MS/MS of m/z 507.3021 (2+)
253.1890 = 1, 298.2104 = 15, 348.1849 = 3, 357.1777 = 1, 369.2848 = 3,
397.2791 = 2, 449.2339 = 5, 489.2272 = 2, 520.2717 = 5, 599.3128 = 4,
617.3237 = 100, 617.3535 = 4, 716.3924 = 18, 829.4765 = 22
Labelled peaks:
298.21,b3
348.18,y4
357.18,int PATS
369.28,a4
397.28,b4
449.23,y5
520.27,y6
599.31,y7-H2O
617.32,y7
716.39,y8
829.48,y9
Putative IDs: {"AILVPATSGGK": 0.99}
Elemental formula: C45H80N12O14
Mass error: -2.0 ppm
Share of listed intensity explained: 96%
Bond coverage: 6 of 10
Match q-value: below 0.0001
Source protein: Electron transfer flavoprotein subunit alpha (CCNA_00763, A0A0H3C7R1)
Taxon: Caulobacter vibrioides
Precursor neutral mass: 1012.590 Da
Specificity: one end was not made by the enzyme

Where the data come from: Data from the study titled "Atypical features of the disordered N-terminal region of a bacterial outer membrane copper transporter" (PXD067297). Organism: Caulobacter vibrioides NA1000. Recorded for this sample: strain: NA1000; medium: PYE. The protease here was trypsin. MS used: timsTOF Pro.